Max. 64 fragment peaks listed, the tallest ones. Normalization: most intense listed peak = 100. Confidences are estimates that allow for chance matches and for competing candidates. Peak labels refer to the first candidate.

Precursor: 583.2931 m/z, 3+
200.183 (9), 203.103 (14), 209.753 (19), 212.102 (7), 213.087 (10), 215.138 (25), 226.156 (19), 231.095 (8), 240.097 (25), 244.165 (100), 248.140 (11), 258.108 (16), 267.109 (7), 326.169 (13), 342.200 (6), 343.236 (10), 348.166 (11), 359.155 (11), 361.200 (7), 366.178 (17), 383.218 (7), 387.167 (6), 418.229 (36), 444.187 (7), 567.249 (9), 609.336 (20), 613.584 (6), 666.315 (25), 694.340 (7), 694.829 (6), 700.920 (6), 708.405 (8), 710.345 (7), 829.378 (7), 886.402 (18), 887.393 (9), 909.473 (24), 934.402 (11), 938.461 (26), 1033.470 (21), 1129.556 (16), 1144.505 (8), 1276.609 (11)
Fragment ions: 215.14 -> b2, 226.16 -> y2-18, 244.17 -> y2, 326.17 -> b3-18, 343.24 -> y3, 348.17 -> int(VHE-18), 359.16 -> int(TEQ), 366.18 -> int(VHE), 609.34 -> y5, 694.34 -> y12-17(2+), 708.41 -> y6, 909.47 -> y8, 1129.56 -> y10, 1276.61 -> b11
Peptide matches: {"LTEQFGYSNVHEVPK": "99%"}
Modified residues: none; Calculated monoisotopic mass: 1746.8577 Da; Matched intensity: 45%; Cleavages seen: 8 of 14; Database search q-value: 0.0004

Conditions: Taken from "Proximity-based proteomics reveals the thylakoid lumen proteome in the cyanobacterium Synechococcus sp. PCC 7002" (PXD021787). Organisms in this study: Synechococcus sp. and Picosynechococcus sp. PCC 7002. In vivo biotin-phenol/H2O2 labelling, bead-beating lysis in RIPA buffer, streptavidin bead enrichment, on-bead trypsin digestion, STAGE-tip desalting; nanoLC on BEH C18 with a 160 min gradient, Q Exactive HF-X top-12 DDA; MaxQuant LFQ. Recorded for this sample: strain: PCC 7002; material: cells; medium: A+ medium, 37 °C, continuous light; treatment: biotin-phenol 2.5 mM 30 min then H2O2 10 mM 1 min (APEX2 labelling); extract: streptavidin enrichment of biotinylated proteins, on-bead trypsin digest. Cleavage enzyme: trypsin. Instrument used: Q Exactive HF-X. Note that fragments of known charge are reported as if singly charged.